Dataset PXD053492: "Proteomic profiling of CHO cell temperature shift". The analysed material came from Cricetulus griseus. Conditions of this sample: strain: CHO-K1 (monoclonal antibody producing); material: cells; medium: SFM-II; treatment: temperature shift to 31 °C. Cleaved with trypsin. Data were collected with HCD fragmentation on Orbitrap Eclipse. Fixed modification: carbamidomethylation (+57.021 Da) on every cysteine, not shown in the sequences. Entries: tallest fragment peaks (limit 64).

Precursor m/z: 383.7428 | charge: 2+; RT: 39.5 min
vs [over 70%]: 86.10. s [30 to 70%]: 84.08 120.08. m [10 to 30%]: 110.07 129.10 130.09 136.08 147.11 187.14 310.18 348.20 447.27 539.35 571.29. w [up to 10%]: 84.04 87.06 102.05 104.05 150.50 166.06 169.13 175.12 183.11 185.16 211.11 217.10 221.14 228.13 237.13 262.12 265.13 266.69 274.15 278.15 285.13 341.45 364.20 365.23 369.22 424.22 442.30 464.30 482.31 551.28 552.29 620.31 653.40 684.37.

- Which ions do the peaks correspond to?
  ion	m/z
immonium K-NH3	84.08
immonium L/I	86.10
immonium N	87.06
y1-H2O	129.10
y1-NH3	130.09
y1	147.11
b2-NH3	211.11
b2	228.13
y4	442.30
y5	539.35
y6	653.40

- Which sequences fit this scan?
  INPPVVK 0.90
Apparently also in the isolation window: KVHVIFNYK (3+), giving y2 310.18, b3 365.23, y3 424.22, b4 464.30, y4 571.29, y5 684.37